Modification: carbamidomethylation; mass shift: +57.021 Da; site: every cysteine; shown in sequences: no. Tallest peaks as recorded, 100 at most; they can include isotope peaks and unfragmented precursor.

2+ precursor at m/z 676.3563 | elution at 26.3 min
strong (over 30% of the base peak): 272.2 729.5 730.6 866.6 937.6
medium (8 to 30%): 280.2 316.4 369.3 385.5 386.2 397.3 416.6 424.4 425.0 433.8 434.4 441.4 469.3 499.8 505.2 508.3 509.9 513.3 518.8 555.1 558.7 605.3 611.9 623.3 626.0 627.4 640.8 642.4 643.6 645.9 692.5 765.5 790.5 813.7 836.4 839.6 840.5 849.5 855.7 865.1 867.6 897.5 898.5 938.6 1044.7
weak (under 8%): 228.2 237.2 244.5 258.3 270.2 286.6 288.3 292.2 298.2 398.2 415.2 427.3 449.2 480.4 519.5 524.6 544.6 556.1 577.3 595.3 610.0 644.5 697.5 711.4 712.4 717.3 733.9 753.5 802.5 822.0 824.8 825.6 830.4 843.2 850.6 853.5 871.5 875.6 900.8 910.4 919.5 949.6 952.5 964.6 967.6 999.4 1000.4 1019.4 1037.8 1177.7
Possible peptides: {"EWVAHSEKLPR": 0.99}
Elemental formula: C61H94N18O17
Monoisotopic mass: 1350.7044 Da
Share of listed intensity explained: 48%
Observed mass: 1350.698 Da
Order not fixed by the main ion series: none
Fragment annotation: y(2) at 272.2 | b(2)-H2O at 298.2 | b(3)-H2O at 397.3 | b(3) at 415.2 | y(7)^2 at 433.8 | y(8)^2 or b(4)-NH3 at 469.3 | y(4) at 513.3 | y(9)^2 at 518.8 | a(5) at 595.3 | b(5)-H2O at 605.3 | y(10)^2 at 611.9 | b(5) at 623.3 | y(5) at 642.4 | b(6)-H2O at 692.5 | y(6)-H2O at 711.4 | y(6) at 729.5 | y(6)+i at 730.6 | y(7)-NH3 at 849.5 | y(7)-NH3+i at 850.6 | y(7) at 866.6 | y(7)+i at 867.6 | y(8)-H2O at 919.5 | y(8) at 937.6 | y(8)+i at 938.6 | b(8)-H2O at 949.6 | b(8) at 967.6 | b(10) at 1177.7

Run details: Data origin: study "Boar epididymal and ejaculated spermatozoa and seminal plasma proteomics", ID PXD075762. Organism of origin: Sus scrofa domesticus. Recorded for this sample: strain: Pietrain; material: ejaculated spermatozoa; health: mature fertile; fraction: gel band 16; extract: SDS extraction, SDS-PAGE in-gel tryptic digest. The peptides come from proteins digested with trypsin. Mass spectrometer: LTQ Orbitrap Velos. Fragmentation method: CID. Fragment tolerance: 0.5 m/z.